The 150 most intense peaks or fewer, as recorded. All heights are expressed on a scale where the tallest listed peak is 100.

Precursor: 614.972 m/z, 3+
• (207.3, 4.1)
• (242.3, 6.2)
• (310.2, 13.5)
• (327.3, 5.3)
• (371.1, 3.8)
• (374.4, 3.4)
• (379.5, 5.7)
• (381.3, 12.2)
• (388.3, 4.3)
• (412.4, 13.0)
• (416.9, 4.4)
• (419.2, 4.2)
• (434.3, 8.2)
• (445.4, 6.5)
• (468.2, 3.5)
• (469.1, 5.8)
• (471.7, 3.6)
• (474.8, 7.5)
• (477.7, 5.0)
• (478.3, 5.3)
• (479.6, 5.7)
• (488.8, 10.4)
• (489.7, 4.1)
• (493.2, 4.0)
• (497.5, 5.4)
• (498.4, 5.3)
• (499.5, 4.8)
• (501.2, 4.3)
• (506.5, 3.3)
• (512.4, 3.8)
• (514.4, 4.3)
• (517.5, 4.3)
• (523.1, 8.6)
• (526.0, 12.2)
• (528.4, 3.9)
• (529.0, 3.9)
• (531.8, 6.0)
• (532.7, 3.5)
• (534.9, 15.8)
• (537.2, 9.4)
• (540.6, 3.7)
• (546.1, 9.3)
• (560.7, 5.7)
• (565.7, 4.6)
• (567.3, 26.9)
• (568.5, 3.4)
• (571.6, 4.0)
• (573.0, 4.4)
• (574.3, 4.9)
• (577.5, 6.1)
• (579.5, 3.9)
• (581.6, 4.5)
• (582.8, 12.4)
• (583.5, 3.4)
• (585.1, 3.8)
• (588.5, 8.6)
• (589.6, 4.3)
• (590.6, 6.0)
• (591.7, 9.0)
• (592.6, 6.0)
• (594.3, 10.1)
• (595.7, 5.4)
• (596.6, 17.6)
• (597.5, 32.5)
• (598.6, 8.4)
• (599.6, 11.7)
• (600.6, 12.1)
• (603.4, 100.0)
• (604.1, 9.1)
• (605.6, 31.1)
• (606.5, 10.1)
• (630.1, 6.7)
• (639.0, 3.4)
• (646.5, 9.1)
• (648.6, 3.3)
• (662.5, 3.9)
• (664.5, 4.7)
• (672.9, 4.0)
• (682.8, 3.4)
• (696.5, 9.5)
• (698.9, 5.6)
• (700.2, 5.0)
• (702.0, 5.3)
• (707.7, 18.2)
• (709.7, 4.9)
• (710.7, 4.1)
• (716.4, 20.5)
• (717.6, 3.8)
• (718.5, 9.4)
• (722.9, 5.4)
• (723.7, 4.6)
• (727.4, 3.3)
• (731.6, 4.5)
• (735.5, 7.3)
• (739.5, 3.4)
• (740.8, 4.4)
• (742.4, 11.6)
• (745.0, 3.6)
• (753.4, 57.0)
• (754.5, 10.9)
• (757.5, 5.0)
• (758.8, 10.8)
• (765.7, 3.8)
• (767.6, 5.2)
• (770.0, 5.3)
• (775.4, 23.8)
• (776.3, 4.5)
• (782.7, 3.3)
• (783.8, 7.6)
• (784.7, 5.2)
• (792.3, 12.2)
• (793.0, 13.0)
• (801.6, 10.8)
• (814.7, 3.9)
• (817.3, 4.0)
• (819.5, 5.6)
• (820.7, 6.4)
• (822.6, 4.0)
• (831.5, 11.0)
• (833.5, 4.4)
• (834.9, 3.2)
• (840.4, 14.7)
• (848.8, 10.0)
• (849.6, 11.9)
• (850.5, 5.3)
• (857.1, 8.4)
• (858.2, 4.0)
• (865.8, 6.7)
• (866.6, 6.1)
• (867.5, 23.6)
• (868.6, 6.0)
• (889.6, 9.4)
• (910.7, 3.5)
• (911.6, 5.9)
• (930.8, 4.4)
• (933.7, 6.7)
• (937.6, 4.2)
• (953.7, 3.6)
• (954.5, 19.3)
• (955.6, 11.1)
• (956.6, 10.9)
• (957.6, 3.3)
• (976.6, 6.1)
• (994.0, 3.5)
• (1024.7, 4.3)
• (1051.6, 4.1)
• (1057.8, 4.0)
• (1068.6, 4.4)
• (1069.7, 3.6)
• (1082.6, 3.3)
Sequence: LKGISFENSNGEWAYK [firm]
Mods: none; Monoisotopic mass: 1841.8948 Da; Intensity explained: 30%; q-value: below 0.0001; From protein: Uncharacterized protein (NWMN_0364, A0A0H3K685); Residues: 71-86; Residues the ladder does not order: L1-K2, G3-I4, S5-F6
Annotation: 242.3 b2, 310.2 y2, 381.3 y3, 412.4 b4, 434.3 y7 2+, 488.8 b9 2+, 534.9 y9 2+, 546.1 b10 2+, 567.3 y4, 568.5 y4 M+1, 599.6 y10 2+, 646.5 b6, 696.5 y5, 716.4 y12 2+, 753.4 y6, 754.5 y6 M+1, 775.4 b7, 776.3 b7 M+1, 801.6 y14 2+, 848.8 b15 2+, 867.5 y7, 868.6 y7 M+1, 889.6 b8, 954.5 y8, 955.6 y8 M+1, 976.6 b9, 1068.6 y9, 1069.7 y9 M+1

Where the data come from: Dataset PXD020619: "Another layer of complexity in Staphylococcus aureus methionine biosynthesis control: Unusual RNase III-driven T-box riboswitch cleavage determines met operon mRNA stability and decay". This sample is of Staphylococcus aureus subsp. aureus str. Newman origin. Sample conditions: strain: Newman; material: cells; medium: chemically defined medium without methionine; treatment: methionine addition after methionine deprivation; dose: 10 mM methionine; time: 240 min after methionine addition; method: Orbitrap Elite, label-free. Proteolysis: trypsin. Note that fragmentation was by CID. Fragment m/z values are accurate only to about 0.5.